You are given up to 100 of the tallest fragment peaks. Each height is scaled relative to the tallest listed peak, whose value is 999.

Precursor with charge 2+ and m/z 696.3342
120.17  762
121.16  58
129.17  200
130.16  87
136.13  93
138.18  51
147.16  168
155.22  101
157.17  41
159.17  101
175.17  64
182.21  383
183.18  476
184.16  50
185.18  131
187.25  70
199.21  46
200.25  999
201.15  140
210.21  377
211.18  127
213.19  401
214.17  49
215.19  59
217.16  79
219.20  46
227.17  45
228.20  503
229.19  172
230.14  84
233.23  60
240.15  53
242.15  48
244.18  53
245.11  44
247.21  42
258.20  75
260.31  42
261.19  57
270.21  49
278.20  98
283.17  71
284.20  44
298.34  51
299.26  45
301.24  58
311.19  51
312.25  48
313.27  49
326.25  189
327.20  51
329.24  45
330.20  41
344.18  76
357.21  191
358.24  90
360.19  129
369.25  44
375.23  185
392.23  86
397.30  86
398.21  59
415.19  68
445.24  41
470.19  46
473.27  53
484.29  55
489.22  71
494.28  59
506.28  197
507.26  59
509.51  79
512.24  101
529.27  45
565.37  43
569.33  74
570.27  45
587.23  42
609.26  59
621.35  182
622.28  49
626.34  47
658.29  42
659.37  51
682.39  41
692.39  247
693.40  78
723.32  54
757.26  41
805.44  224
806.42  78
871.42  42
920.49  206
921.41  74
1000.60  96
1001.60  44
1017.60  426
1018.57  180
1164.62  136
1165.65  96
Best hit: QVFPDLADNNMK
ID confidence: 99%
PTMs: none
Theoretical neutral mass: 1390.6551 Da
Precursor error: -0.9 ppm
Intensity explained: 52%
Backbone bonds with an ion: 10 of 11
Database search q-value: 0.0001
Organism: Apis mellifera
Precursor neutral mass: 1390.654 Da
Residues whose order the peaks leave open: Q1-V2
Fragment ions:
200.25: a2
120.17: imm F
228.20: b2
1017.60: y9
210.21: b2-H2O
692.39: y6
805.44: y7
920.49: y8
129.17: y1-H2O
506.28: y4
357.21: b3-H2O
375.23: b3
621.35: y5
1018.57: y9 M+1
147.16: y1
1164.62: y10
278.20: y2
1165.65: y10 M+1
1000.60: b9
392.23: y3
693.40: y6 M+1
806.42: y7 M+1
569.33: b5-H2O
921.41: y8 M+1
507.26: y4 M+1
261.19: y2-NH3
622.28: y5 M+1
1001.60: b9 M+1
682.39: b6-H2O

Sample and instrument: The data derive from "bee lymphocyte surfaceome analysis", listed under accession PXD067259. Material from Apis mellifera was analysed. Recorded for this sample: material: hemocytes; extract: cell-surface tryptic shaving peptides. The proteins underwent trypsin digestion. Instrument: Orbitrap Exploris 240; fragmentation: HCD. MS2 resolution: low (0.5 m/z tolerance).